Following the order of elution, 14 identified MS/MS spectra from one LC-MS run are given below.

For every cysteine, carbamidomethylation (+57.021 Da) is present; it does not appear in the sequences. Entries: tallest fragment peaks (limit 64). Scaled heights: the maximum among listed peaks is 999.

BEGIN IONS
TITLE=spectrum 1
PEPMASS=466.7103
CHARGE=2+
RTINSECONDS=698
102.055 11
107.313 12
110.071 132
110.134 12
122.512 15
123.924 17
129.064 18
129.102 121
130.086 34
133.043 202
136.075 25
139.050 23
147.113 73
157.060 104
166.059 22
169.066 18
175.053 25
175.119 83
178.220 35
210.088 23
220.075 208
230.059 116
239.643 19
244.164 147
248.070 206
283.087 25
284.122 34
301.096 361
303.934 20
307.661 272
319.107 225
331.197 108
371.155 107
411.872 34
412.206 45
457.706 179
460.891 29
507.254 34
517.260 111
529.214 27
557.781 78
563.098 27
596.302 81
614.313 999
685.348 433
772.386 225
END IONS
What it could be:
1) CSAPGESPK [0.99]
PTMs: only the fixed ones | Calculated monoisotopic mass: 931.4069 Da | Precursor error: -0.9 ppm | Explained intensity: 83%
What each peak is:
102.055,immonium E
129.102,y_1-H2O
130.086,y_1-NH3
133.043,a_1
147.113,y_1
220.075,a_2
230.059,b_2-H2O
244.164,y_2
248.070,b_2
284.122,int. PGE
301.096,b_3-H2O
307.661,y_6++
319.107,b_3
331.197,y_3
371.155,int. PGES
457.706,prec-H2O++
517.260,y_5
596.302,y_6-H2O
614.313,y_6
685.348,y_7
772.386,y_8

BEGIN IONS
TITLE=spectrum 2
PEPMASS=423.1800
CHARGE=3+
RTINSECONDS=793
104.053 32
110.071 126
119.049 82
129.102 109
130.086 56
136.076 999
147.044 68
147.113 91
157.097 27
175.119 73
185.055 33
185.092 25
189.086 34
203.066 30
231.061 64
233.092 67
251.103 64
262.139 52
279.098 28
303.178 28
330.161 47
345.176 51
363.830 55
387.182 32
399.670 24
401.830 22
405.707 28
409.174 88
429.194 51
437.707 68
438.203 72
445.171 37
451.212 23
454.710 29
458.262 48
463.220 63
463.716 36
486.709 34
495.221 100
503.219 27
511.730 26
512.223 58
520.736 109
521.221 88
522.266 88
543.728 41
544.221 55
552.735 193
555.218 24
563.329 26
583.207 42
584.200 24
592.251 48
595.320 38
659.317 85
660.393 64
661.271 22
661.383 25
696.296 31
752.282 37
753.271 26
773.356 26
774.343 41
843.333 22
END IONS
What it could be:
1) YDDTNHIM(+15.99)DK [0.99]
PTMs: oxidation on M8 | Calculated monoisotopic mass: 1266.5187 Da | Precursor error: -0.4 ppm | Explained intensity: 70%
What each peak is:
104.053,immonium M
110.071,immonium H
129.102,y_1-H2O
130.086,y_1-NH3
136.076,immonium Y
147.113,y_1
203.066,int. DD-CO
231.061,int. DD
251.103,a_2
262.139,y_2
279.098,b_2
330.161,y_5++
345.176,y_3-CH4SO
387.182,y_6++
405.707,y_7-CH4SO++
409.174,y_3
429.194,y_7-NH3++
437.707,y_7++
438.203,y_7++ iso1
458.262,y_4-CH4SO
463.220,y_8-CH4SO++
463.716,y_8-CH4SO++ iso1
486.709,y_8-NH3++
495.221,y_8++
512.223,int. NHIM(+15.99)
520.736,y_9-CH4SO++
543.728,y_9-H2O++
544.221,y_9-NH3++
552.735,y_9++
595.320,y_5-CH4SO
659.317,y_5
773.356,y_6

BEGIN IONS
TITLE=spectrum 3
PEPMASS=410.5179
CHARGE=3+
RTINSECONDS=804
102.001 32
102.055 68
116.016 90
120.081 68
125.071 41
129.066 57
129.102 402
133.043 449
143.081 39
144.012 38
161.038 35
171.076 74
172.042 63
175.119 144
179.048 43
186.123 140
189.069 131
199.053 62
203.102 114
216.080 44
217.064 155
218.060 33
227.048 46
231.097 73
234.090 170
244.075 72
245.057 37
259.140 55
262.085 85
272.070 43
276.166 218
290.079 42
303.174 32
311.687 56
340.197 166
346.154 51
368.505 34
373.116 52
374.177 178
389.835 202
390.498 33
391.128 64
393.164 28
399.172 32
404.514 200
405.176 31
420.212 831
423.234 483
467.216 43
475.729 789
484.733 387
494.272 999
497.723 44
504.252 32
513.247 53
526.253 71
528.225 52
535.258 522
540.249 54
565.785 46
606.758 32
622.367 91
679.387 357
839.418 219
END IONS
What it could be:
1) CTECGKAFTR [0.99]
PTMs: only the fixed ones | Calculated monoisotopic mass: 1228.5329 Da | Precursor error: -0.8 ppm | Explained intensity: 76%
What each peak is:
102.055,immonium E
120.081,immonium F
133.043,a_1
175.119,y_1
186.123,int. GK
203.102,int. TE-CO
218.060,int. CG
231.097,int. TE
234.090,a_2
244.075,b_2-H2O
259.140,y_2-NH3
262.085,b_2
272.070,int. EC-H2O
276.166,y_2
290.079,int. EC
303.174,y_5-NH3++
311.687,y_5++
340.197,y_6++
346.154,int. CGK
373.116,b_3-H2O
391.128,b_3
404.514,prec-H2O+++
420.212,y_7++
423.234,y_3
475.729,y_8-H2O++
484.733,y_8++
494.272,y_4
526.253,y_9-H2O++
535.258,y_9++
622.367,y_5
679.387,y_6
839.418,y_7

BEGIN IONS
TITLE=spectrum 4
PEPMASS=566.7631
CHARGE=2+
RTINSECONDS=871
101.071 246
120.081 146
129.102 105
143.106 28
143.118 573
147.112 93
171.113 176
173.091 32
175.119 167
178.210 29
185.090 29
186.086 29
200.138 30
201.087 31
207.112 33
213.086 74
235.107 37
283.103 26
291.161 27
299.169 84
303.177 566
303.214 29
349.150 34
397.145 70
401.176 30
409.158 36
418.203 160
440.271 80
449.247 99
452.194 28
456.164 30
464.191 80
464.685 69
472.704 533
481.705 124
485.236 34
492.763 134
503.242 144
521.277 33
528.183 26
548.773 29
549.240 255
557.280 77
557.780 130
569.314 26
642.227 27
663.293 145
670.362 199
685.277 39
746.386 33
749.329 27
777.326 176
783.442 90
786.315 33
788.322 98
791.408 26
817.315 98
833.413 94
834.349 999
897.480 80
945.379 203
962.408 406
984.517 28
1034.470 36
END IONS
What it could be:
1) GIQGNNMDQR [0.99]
PTMs: none | Calculated monoisotopic mass: 1131.5091 Da | Precursor error: +2.2 ppm | Explained intensity: 65%
What each peak is:
101.071,immonium Q
143.118,a_2
171.113,b_2
175.119,y_1
186.086,int. QG
299.169,b_3
303.177,y_2
401.176,y_3-NH3
409.158,y_7-NH3++
418.203,y_3
472.704,y_8-H2O++
481.705,y_8++
549.240,y_4
663.293,y_5
777.326,y_6
817.315,y_7-NH3
834.349,y_7
945.379,y_8-NH3
962.408,y_8

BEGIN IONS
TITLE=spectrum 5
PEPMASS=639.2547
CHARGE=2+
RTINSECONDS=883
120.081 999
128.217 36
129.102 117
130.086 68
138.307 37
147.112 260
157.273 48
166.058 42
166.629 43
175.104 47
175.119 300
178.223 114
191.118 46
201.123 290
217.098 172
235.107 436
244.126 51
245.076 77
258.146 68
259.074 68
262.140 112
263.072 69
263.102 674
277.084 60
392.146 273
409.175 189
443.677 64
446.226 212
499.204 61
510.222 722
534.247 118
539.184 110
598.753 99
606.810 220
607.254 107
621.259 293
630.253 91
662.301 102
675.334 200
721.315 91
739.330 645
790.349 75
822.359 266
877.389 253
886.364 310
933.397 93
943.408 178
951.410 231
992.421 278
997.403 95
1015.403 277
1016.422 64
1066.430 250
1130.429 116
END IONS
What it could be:
1) FDEM(+15.99)TQTM(+15.99)DK [0.99]
PTMs: oxidation on M4 and oxidation on M8 | Calculated monoisotopic mass: 1276.4952 Da | Precursor error: -0.2 ppm | Explained intensity: 74%
What each peak is:
120.081,immonium F
129.102,y_1-H2O
130.086,y_1-NH3
147.112,y_1
235.107,a_2
244.126,y_2-H2O
245.076,int. DE
259.074,int. EM(+15.99)-H2O
262.140,y_2
263.072,int. M(+15.99)D
263.102,b_2
277.084,int. EM(+15.99)
392.146,b_3
409.175,y_3
446.226,y_4-CH4SO
499.204,y_8-H2O++
510.222,y_4
539.184,b_4
607.254,prec-CH4SO++
621.259,y_5-NH3
630.253,prec-H2O++
675.334,y_6-CH4SO
721.315,y_6-H2O
739.330,y_6
822.359,y_7-CH4SO
886.364,y_7
951.410,y_8-CH4SO
997.403,y_8-H2O
1015.403,y_8
1016.422,y_8 iso1
1066.430,y_9-CH4SO
1130.429,y_9

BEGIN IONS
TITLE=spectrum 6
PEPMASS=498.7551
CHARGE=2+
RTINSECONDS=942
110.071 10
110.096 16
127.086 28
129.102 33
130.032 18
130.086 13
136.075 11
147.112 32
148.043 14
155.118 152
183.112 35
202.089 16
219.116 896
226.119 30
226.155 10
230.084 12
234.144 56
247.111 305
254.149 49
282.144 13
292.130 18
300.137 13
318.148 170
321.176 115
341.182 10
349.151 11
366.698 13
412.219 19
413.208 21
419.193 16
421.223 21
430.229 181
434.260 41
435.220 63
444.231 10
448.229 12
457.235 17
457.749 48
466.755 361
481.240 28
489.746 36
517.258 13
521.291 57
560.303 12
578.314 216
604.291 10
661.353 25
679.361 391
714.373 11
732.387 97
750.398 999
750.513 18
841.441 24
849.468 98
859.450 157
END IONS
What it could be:
1) M(+15.99)VATGSLSSK [0.99]
PTMs: oxidation on M1 | Calculated monoisotopic mass: 995.4957 Da | Precursor error: -0.1 ppm | Explained intensity: 80%
What each peak is:
129.102,y_1-H2O
130.086,y_1-NH3
147.112,y_1
183.112,b_2-CH4SO
219.116,a_2
234.144,y_2
247.111,b_2
254.149,b_3-CH4SO
300.137,b_3-H2O
318.148,b_3
321.176,y_3
366.698,y_8-H2O++
412.219,b_5-CH4SO
419.193,b_4
434.260,y_4
466.755,prec-CH4SO++
489.746,prec-H2O++
521.291,y_5
560.303,y_6-H2O
578.314,y_6
661.353,y_7-H2O
679.361,y_7
732.387,y_8-H2O
750.398,y_8
849.468,y_9

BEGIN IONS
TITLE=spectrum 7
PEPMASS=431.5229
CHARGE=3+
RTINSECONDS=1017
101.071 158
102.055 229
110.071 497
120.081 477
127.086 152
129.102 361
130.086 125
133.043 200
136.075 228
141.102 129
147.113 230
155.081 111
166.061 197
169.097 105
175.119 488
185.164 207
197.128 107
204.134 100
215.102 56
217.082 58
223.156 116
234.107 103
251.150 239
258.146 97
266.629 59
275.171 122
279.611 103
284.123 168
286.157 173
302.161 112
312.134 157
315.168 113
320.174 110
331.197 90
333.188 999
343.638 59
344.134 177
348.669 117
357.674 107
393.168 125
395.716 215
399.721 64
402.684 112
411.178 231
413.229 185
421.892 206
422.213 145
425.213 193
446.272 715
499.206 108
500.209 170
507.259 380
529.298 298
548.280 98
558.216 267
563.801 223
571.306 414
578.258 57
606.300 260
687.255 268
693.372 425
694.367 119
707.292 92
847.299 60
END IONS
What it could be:
1) HLCM(+15.99)ECLGTR [0.99]
PTMs: oxidation on M4 | Calculated monoisotopic mass: 1291.5471 Da | Precursor error: -0.2 ppm | Explained intensity: 39%
What each peak is:
102.055,immonium E
110.071,immonium H
133.043,immonium C(cam)
175.119,y_1
223.156,a_2
251.150,b_2
279.611,b_4++
333.188,y_3
344.134,b_5++
393.168,b_3-H2O
411.178,b_3
446.272,y_4
558.216,b_4
578.258,y_9++
606.300,y_5
687.255,b_5
847.299,b_6

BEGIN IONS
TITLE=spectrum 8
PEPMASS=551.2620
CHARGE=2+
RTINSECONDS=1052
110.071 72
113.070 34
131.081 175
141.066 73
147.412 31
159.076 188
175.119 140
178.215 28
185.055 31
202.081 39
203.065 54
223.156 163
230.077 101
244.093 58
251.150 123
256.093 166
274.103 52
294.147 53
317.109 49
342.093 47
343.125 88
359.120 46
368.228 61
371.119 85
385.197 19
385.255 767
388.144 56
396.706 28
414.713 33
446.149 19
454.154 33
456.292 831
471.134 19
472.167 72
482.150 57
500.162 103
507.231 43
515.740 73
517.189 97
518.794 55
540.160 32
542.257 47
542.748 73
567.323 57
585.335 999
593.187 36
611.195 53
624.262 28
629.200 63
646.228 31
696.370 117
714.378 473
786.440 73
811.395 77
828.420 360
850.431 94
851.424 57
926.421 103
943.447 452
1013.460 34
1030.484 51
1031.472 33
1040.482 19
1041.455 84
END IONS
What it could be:
1) ASDNEEAPLR [0.99]
PTMs: none | Calculated monoisotopic mass: 1100.5098 Da | Precursor error: -0.3 ppm | Explained intensity: 82%
What each peak is:
131.081,a_2
141.066,b_2-H2O
159.076,b_2
175.119,y_1
185.055,int. SD-H2O
202.081,int. DN-CO
203.065,int. SD
230.077,int. DN
244.093,int. NE
256.093,b_3-H2O
274.103,b_3
317.109,int. SDN
359.120,int. DNE
368.228,y_3-NH3
371.119,b_4-NH3
385.255,y_3
388.144,b_4
414.713,y_7++
446.149,int. SDNE
456.292,y_4
500.162,b_5-NH3
507.231,y_9-NH3++
515.740,y_9++
517.189,b_5
542.257,prec-H2O++
542.748,prec-NH3++
567.323,y_5-H2O
585.335,y_5
629.200,b_6-NH3
646.228,b_6
696.370,y_6-H2O
714.378,y_6
811.395,y_7-NH3
828.420,y_7
926.421,y_8-NH3
943.447,y_8
1013.460,y_9-NH3
1030.484,y_9
1031.472,y_9 iso1

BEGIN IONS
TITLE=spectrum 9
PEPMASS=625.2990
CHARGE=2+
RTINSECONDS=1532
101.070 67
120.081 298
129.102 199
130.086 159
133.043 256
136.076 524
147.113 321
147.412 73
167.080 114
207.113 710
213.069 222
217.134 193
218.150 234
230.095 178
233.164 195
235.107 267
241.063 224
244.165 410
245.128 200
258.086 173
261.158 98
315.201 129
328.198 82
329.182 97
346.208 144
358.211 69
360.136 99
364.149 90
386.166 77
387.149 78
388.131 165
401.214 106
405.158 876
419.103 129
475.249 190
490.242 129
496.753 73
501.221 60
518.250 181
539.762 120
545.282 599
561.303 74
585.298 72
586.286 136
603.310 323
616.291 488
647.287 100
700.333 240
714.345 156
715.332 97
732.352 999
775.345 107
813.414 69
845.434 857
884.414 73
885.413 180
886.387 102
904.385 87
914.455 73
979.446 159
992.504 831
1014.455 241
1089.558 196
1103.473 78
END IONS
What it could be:
1) CPFLEQEQAK [0.99]
PTMs: only the fixed ones | Calculated monoisotopic mass: 1248.5809 Da | Precursor error: +2.1 ppm | Explained intensity: 64%
What each peak is:
101.070,immonium Q
120.081,immonium F
129.102,y_1-H2O
130.086,y_1-NH3
133.043,a_1
147.113,y_1
217.134,int. PF-CO
218.150,y_2
230.095,a_2
233.164,int. FL-CO
245.128,int. PF
261.158,int. FL
328.198,y_3-H2O
329.182,y_3-NH3
346.208,y_3
358.211,int. PFL
386.166,int. QEQ
387.149,b_3-H2O
405.158,b_3
475.249,y_4
496.753,y_8++
545.282,y_9++
585.298,y_5-H2O
586.286,y_5-NH3
603.310,y_5
616.291,prec-H2O++
647.287,b_5
714.345,y_6-H2O
715.332,y_6-NH3
732.352,y_6
775.345,b_6
845.434,y_7
904.385,b_7
992.504,y_8
1089.558,y_9
1103.473,b_9

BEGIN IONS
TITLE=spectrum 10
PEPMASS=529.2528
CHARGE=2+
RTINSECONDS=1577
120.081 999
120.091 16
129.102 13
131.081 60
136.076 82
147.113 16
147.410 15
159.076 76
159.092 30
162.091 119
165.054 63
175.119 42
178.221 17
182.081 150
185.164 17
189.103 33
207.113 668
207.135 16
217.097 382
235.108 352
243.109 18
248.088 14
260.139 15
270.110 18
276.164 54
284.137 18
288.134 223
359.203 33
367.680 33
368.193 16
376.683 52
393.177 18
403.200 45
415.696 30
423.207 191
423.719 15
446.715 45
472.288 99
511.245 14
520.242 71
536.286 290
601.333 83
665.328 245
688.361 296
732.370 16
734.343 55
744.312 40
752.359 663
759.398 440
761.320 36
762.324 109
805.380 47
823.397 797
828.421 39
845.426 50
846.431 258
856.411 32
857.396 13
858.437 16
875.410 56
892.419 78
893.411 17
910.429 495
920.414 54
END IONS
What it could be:
1) FSASELM(+15.99)TR [0.99]
PTMs: oxidation on M7 | Calculated monoisotopic mass: 1056.4910 Da | Precursor error: +0.0 ppm | Explained intensity: 83%
What each peak is:
120.081,immonium F
131.081,int. SA-CO
159.076,int. SA
175.119,y_1
207.113,a_2
217.097,b_2-H2O
235.108,b_2
276.164,y_2
288.134,b_3-H2O
359.203,y_3-CH4SO
367.680,y_6-H2O++
376.683,y_6++
393.177,b_4
403.200,y_7-H2O++
446.715,y_8-H2O++
472.288,y_4-CH4SO
520.242,prec-H2O++
536.286,y_4
601.333,y_5-CH4SO
665.328,y_5
688.361,y_6-CH4SO
734.343,y_6-H2O
752.359,y_6
759.398,y_7-CH4SO
805.380,y_7-H2O
823.397,y_7
846.431,y_8-CH4SO
892.419,y_8-H2O
893.411,y_8-H2O iso1
910.429,y_8

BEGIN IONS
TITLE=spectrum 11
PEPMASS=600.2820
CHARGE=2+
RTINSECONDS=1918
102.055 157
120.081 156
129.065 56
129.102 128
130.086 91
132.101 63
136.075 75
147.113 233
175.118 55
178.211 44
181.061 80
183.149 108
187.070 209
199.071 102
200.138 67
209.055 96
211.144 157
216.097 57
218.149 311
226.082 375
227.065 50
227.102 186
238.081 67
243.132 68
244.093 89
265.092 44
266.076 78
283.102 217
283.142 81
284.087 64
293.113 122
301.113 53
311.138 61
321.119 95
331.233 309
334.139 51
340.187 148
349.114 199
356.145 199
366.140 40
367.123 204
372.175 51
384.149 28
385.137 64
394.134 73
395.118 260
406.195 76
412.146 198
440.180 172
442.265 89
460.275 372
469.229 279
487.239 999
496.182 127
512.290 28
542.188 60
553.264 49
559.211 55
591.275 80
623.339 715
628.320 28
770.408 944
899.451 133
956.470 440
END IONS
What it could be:
1) ENGEFYELAK [0.99]
PTMs: none | Calculated monoisotopic mass: 1198.5506 Da | Precursor error: -1.0 ppm | Explained intensity: 61%
What each peak is:
102.055,a_1
120.081,immonium F
129.102,y_1-H2O
130.086,y_1-NH3
136.075,immonium Y
147.113,y_1
187.070,int. GE
200.138,y_2-H2O
216.097,a_2
218.149,y_2
226.082,b_2-H2O
227.065,b_2-NH3
243.132,int. EL
244.093,b_2
283.102,b_3-H2O
283.142,int. FY-CO
284.087,b_3-NH3
293.113,int. YE
301.113,b_3
311.138,int. FY
331.233,y_3
334.139,int. GEF
406.195,int. YEL
412.146,b_4-H2O
440.180,int. EFY
442.265,y_4-H2O
460.275,y_4
553.264,int. FYEL
559.211,b_5-H2O
591.275,prec-H2O++
623.339,y_5
770.408,y_6
899.451,y_7
956.470,y_8

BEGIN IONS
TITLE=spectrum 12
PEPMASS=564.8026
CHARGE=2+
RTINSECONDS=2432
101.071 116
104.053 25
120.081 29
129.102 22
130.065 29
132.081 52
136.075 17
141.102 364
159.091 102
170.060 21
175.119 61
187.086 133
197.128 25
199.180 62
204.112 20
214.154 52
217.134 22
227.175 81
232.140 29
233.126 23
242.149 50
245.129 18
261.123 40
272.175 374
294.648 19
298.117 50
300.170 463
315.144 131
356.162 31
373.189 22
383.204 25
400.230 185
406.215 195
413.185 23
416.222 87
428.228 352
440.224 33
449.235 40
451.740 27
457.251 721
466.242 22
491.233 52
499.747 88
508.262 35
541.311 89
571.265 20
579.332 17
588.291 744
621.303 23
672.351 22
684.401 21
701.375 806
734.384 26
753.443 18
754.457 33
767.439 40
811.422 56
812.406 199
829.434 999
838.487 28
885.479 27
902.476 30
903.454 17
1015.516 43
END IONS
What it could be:
1) LWQLMGPAGR [0.99]
PTMs: none | Calculated monoisotopic mass: 1127.5910 Da | Precursor error: -0.3 ppm | Explained intensity: 77%
What each peak is:
101.071,immonium Q
104.053,immonium M
159.091,immonium W
175.119,y_1
214.154,int. QL-CO
217.134,int. LM-CO
232.140,y_2
242.149,int. QL
245.129,int. LM
272.175,a_2
294.648,y_6++
300.170,b_2
315.144,int. WQ
373.189,int. QLM
383.204,y_4-NH3
400.230,y_4
428.228,b_3
440.224,y_5-NH3
457.251,y_5
499.747,y_9-NH3++
508.262,y_9++
541.311,b_4
571.265,y_6-NH3
588.291,y_6
672.351,b_5
701.375,y_7
812.406,y_8-NH3
829.434,y_8
1015.516,y_9

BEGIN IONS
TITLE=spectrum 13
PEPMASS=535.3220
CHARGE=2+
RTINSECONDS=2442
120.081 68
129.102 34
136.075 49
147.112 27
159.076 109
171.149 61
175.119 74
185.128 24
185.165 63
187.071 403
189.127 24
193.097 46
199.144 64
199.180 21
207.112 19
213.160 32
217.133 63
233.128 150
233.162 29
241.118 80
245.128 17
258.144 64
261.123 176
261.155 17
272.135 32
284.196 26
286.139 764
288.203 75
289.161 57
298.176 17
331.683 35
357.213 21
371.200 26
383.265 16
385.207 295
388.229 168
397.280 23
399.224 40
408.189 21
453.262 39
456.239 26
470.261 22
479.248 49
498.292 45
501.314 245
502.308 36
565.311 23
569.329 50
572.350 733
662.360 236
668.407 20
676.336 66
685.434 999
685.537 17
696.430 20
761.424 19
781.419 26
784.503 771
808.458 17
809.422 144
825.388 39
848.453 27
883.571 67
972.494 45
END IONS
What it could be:
1) DAVVIALVNR [0.99]
PTMs: none | Calculated monoisotopic mass: 1068.6291 Da | Precursor error: +0.3 ppm | Explained intensity: 74%
What each peak is:
159.076,a_2
171.149,int. VV-CO
175.119,y_1
185.128,int. IA
185.165,int. VI-CO
187.071,b_2
199.144,int. VV
213.160,int. VI
258.144,a_3
272.135,y_2-NH3
284.196,int. VIA
286.139,b_3
289.161,y_2
357.213,a_4
371.200,y_3-NH3
383.265,int. AVVI
385.207,b_4
388.229,y_3
397.280,int. VIAL
498.292,b_5
501.314,y_4
569.329,b_6
572.350,y_5
668.407,y_6-NH3
685.434,y_6
784.503,y_7
883.571,y_8

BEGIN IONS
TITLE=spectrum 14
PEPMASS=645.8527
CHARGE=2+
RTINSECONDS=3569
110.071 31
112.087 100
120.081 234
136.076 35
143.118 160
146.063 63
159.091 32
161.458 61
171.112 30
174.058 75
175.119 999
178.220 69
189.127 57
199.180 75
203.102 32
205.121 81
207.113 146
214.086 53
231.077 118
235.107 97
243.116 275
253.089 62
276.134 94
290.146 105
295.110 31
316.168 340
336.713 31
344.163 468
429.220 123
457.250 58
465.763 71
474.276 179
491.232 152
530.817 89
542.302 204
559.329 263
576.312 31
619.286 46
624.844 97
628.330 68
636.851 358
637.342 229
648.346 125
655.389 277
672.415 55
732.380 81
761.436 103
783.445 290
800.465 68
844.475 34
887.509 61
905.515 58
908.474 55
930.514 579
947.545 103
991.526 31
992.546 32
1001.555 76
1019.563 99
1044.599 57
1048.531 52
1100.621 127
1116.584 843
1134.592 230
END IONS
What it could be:
1) (+42.01)-MGIFQLLRDR [0.99]
PTMs: acetylation on the N-terminus | Calculated monoisotopic mass: 1289.6914 Da | Precursor error: -0.4 ppm | Explained intensity: 75%
What each peak is:
112.087,immonium R-NH3
120.081,immonium F
143.118,int. GI-CO
146.063,a_1
171.112,int. GI
174.058,b_1
175.119,y_1
231.077,b_2
276.134,int. FQ
290.146,y_2
316.168,a_3
336.713,y_5++
344.163,b_3
429.220,y_3-NH3
465.763,y_7-NH3++
474.276,y_7++
491.232,b_4
530.817,y_8++
542.302,y_4-NH3
559.329,y_4
619.286,b_5
636.851,prec-H2O++
637.342,prec-NH3++
655.389,y_5-NH3
672.415,y_5
732.380,b_6
783.445,y_6-NH3
800.465,y_6
930.514,y_7-NH3
947.545,y_7
1001.555,b_8
1100.621,y_9-NH3
1116.584,b_9

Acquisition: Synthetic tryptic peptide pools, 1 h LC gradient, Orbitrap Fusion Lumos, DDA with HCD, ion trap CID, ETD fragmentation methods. Sample details: run type: standard; material: synthetic tryptic peptide pool. Fragmented using HCD. No biological sample was used; the peptides were synthesised.